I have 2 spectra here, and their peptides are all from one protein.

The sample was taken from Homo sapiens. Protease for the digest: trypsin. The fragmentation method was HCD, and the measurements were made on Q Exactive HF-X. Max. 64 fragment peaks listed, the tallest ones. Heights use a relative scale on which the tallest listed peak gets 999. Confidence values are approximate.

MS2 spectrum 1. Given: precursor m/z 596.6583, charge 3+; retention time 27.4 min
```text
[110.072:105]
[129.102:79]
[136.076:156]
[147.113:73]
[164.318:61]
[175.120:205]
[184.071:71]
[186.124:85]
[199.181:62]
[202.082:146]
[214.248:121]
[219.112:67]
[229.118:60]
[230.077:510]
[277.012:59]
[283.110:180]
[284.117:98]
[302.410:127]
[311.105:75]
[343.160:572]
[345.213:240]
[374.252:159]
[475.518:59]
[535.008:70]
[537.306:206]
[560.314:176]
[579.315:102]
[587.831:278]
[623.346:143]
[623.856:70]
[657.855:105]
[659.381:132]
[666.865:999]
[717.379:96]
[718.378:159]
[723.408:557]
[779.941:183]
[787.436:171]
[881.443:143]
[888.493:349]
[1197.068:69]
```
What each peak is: {"y1": 175.120, "y3": 374.252, "y5": 560.314, "y6": 659.381, "y7": 787.436, "y8": 888.493, "y9++": 537.306, "y10++": 587.831, "y11++": 623.346, "y12++": 666.865, "y13++": 723.408, "y14++": 779.941, "b2": 230.077, "b3": 343.160, "y10-NH3++": 579.315, "y12-H2O++": 657.855, "a2": 202.082, "int DL": 229.118}
Rank 1: NDLISATK(+57.02)TQVADAKR - 90%

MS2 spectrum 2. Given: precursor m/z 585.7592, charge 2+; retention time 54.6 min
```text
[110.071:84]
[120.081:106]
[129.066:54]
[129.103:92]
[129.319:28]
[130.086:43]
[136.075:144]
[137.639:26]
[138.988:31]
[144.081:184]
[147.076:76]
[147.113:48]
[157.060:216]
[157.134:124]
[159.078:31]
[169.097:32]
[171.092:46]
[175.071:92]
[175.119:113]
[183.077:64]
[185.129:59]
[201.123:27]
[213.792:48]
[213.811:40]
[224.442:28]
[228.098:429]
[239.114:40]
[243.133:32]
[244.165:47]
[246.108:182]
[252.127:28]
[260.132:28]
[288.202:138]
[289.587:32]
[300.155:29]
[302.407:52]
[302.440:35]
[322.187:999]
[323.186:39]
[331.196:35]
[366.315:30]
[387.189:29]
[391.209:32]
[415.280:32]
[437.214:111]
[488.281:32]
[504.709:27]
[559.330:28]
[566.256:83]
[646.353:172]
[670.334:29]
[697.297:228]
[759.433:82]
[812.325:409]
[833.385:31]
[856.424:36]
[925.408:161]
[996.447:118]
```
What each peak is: {"y1": 175.119, "y2": 322.187, "y3": 437.214, "y4": 566.256, "y5": 697.297, "y6": 812.325, "y7": 925.408, "y8": 996.447, "b2": 175.071, "b3": 246.108, "b2-H2O": 157.060, "b3-H2O": 228.098, "a2": 147.076, "int AL-CO": 157.134, "int SA": 159.078, "int AL": 185.129, "int ALD": 300.155, "int SALD": 387.189, "immonium F": 120.081}
Rank 1: SSALDMEN(+0.98)FR - 99%

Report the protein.
Inter-alpha-trypsin inhibitor heavy chain H2 (ITIH2, P19823).

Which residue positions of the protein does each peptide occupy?
SSALDMENFR (157-166), NDLISATKTQVADAKR (360-375).

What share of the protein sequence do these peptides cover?
Sequence coverage is 3% (26 of 946 residues).